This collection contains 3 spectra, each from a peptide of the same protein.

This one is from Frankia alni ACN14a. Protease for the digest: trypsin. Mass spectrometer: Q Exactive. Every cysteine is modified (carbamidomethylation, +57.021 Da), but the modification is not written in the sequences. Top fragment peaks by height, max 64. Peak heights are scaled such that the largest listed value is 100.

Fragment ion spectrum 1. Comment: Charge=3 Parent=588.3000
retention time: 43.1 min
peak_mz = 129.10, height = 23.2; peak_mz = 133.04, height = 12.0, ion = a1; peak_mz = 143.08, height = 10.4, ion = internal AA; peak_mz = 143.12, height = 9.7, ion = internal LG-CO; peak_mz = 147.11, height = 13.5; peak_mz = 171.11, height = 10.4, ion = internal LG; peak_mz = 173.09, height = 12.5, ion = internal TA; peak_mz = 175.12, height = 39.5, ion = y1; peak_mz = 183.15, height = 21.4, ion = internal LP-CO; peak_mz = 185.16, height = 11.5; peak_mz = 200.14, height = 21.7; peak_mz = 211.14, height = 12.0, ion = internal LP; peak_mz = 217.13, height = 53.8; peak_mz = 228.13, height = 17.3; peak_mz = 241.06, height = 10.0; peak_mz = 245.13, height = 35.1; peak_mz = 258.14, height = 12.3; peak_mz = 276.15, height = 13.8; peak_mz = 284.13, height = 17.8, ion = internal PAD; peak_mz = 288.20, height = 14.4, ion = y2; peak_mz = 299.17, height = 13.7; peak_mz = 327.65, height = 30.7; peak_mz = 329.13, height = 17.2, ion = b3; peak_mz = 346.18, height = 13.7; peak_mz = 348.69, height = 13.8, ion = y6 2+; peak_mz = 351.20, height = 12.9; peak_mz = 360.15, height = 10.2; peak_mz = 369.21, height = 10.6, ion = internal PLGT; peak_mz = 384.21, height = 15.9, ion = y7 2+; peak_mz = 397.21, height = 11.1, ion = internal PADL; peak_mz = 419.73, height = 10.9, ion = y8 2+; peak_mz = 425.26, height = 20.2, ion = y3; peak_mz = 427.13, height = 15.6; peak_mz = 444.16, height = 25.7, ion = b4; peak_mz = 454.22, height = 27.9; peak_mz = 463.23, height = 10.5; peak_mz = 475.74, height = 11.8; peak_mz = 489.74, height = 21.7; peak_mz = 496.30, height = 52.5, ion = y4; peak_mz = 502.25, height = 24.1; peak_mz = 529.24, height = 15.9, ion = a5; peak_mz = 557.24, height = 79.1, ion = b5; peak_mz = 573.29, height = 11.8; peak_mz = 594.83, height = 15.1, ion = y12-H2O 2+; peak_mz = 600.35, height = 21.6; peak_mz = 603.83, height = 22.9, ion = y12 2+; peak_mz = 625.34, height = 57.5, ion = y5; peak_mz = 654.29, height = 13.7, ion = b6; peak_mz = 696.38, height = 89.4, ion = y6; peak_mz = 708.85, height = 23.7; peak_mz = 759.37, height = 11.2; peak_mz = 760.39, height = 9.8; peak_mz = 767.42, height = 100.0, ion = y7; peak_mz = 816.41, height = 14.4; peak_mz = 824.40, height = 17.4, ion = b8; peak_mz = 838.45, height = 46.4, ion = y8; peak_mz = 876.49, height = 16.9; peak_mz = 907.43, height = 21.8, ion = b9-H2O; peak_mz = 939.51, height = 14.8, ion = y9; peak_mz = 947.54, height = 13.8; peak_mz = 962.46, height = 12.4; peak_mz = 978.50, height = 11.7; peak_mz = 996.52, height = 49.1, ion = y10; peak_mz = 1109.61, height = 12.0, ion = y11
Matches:
1. CPADLPLGTAAAEAHLR - 98%

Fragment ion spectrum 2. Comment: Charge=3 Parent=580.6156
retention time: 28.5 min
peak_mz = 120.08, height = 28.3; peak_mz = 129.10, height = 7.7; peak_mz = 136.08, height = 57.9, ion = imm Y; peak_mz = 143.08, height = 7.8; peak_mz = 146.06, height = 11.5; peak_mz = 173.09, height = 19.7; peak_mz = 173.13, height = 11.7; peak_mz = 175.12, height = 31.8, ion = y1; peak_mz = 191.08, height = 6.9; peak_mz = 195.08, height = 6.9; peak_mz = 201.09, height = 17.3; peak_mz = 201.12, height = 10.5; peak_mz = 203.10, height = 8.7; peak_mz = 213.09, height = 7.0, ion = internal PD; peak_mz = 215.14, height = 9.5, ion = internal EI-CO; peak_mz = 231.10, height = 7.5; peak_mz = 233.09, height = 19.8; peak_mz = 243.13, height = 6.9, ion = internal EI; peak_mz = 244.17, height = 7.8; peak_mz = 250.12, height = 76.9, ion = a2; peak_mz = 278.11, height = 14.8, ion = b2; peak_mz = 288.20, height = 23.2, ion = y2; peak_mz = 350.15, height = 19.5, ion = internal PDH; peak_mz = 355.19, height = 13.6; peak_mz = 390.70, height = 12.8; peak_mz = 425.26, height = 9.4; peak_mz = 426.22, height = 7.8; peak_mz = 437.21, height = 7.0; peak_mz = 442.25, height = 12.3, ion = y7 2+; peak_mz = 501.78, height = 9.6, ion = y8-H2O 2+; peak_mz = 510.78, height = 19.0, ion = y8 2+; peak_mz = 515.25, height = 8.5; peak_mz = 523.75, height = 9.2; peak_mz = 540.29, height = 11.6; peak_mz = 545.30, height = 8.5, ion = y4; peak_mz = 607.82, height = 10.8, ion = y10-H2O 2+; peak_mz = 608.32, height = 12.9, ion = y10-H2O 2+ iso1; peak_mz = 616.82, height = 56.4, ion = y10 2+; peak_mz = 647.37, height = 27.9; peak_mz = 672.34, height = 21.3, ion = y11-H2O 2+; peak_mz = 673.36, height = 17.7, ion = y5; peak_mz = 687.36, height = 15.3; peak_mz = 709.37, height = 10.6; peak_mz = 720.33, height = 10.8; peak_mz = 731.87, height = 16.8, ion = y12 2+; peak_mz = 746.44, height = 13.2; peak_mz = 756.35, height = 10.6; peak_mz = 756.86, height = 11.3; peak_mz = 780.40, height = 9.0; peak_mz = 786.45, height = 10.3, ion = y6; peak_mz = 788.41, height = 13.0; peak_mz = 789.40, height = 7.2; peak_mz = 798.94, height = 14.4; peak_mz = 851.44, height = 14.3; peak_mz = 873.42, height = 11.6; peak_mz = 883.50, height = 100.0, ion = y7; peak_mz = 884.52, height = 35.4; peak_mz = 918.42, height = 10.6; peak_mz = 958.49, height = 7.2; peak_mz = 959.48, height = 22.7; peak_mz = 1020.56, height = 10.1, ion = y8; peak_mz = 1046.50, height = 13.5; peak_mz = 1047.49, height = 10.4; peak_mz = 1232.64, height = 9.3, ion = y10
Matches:
1. NYTEPDHPLQQEIR - 99%

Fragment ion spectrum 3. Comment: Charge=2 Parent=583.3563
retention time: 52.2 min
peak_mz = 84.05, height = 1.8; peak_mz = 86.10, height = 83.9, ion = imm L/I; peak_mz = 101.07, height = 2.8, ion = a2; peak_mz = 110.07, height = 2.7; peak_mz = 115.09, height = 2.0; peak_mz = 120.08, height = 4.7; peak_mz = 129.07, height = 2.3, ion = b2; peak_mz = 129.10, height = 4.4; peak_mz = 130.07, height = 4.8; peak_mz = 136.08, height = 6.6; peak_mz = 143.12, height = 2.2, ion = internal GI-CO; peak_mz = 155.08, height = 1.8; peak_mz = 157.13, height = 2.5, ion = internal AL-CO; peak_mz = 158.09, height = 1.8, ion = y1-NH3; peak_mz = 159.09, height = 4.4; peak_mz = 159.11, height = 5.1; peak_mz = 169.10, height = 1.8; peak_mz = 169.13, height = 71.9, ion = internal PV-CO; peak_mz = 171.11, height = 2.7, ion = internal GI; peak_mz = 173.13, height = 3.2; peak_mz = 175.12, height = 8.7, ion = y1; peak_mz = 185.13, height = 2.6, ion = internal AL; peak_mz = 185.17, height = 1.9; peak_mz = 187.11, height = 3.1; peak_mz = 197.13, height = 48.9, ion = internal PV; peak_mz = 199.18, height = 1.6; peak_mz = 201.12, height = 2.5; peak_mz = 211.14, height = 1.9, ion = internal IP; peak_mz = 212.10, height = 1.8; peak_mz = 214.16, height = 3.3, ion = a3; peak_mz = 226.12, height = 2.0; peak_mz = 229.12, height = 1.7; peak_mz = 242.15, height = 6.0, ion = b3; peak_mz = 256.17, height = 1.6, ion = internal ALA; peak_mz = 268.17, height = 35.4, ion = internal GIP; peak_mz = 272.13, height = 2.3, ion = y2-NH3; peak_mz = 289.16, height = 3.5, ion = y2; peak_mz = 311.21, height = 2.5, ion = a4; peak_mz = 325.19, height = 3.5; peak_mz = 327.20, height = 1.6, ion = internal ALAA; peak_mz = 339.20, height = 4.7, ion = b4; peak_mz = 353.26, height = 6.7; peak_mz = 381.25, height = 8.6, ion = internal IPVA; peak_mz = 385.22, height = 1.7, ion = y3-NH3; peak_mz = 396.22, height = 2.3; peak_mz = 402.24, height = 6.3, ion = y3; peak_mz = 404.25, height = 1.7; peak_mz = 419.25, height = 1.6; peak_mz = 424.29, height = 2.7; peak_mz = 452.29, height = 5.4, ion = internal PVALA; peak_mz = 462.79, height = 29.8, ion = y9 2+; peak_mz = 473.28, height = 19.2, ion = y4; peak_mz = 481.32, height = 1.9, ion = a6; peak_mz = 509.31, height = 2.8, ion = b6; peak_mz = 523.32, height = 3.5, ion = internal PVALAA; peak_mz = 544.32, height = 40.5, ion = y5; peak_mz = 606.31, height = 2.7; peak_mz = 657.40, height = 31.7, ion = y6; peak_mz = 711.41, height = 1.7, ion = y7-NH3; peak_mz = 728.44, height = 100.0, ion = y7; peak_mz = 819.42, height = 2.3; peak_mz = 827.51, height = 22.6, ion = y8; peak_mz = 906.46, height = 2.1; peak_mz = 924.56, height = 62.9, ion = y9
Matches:
1. AGIPVALAALNR - 99%

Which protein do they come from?
Asparaginase (FRAAL0720, Q0RSR6).

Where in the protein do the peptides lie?
CPADLPLGTAAAEAHLR (118-134), NYTEPDHPLQQEIR (166-179), AGIPVALAALNR (288-299).

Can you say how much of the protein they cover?
Together they cover 43 out of 343 residues (13%).